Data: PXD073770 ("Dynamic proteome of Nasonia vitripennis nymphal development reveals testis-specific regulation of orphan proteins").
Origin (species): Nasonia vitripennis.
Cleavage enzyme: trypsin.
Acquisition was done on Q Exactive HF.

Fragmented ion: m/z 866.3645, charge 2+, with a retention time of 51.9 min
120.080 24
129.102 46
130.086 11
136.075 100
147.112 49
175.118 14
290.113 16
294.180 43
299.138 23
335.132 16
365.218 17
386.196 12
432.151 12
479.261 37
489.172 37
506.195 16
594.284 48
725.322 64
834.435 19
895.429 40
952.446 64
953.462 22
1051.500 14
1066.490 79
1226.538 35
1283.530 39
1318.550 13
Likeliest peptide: YGNNGC(cam)NGGLMDNAFK - secure, 99%
Chemical formula: C71H106N22O25S2
Calculated monoisotopic mass: 1730.7141 Da
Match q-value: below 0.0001
Source protein: Cathepsin L (A0A7M7QEV7)
Position in protein: 181-196
Neutral mass: 1730.714 Da
Residues the ladder does not order: Y1-N3, G9-L10
Identified fragments:
147.112  y(1)
294.180  y(2)
365.218  y(3)
479.261  y(4)
594.284  y(5)
725.322  y(6)
895.429  y(8)
952.446  y(9)
1066.490  y(10)
1283.530  y(12)
335.132  b(3)
506.195  b(5)
129.102  y(1)-H2O
130.086  y(1)-NH3
432.151  b(4)-NH3
489.172  b(5)-NH3
120.080  imm F
136.075  imm Y